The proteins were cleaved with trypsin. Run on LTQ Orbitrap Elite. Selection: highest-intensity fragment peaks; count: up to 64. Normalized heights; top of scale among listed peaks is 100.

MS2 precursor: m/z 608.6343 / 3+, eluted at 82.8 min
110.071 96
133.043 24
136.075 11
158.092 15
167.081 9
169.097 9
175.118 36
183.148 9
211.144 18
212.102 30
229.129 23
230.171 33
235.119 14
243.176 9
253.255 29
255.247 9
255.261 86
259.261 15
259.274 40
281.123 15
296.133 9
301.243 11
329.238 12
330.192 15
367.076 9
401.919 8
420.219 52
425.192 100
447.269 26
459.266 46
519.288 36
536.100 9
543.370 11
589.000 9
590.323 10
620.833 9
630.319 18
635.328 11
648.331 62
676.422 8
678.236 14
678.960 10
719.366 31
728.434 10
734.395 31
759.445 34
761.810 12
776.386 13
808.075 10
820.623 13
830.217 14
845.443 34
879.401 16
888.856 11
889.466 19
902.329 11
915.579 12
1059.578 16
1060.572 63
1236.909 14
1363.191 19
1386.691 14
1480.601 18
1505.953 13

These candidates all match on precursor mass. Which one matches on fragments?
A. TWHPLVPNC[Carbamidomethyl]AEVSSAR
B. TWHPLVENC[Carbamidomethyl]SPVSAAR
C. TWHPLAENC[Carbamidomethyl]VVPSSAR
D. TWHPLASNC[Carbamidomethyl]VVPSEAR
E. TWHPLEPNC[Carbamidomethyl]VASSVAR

Which one? A, TWHPLVPNC[Carbamidomethyl]AEVSSAR.

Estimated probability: 99%
Fragment matches: immonium H at 110.07 | immonium C(cam) at 133.04 | y1-NH3 at 158.09 | y1 at 175.12 | y2-NH3 at 229.13 | y4 at 420.22 | b3 at 425.19 | int. HPLV at 447.27 | y5 at 519.29 | y6-H2O at 630.32 | b5 at 635.33 | y6 at 648.33 | y7 at 719.37 | b6 at 734.40 | y8 at 879.40